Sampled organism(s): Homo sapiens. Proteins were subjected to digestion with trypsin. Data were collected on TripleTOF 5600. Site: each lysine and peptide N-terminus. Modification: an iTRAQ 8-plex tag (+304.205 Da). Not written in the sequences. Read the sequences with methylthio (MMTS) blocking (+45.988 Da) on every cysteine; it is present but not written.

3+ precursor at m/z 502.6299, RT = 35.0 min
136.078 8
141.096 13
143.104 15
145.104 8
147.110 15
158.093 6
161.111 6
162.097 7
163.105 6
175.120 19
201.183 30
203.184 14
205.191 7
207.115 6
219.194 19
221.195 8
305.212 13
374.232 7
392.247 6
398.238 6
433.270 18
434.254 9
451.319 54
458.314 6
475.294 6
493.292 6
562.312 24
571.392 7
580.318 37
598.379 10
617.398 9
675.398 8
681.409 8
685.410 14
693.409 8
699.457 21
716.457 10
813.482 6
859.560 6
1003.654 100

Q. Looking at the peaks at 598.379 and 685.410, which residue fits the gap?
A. A difference of 87.031 is observed; it matches serine (S), residue mass 87.032.

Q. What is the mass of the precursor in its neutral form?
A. 1504.868 Da, where the mass equals 3 times (m/z − 1.00728).

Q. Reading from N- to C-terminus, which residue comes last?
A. K (lysine).

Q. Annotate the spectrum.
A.
intact tag	305.212
b1	392.247
y4-H2O^2	398.238
y1	451.319
b2	493.292
b3-H2O	562.312
b3	580.318
y2	598.379
b4-H2O	675.398
y3	685.410
b4	693.409
y4	813.482

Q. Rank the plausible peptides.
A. STSIQSFK [0.99]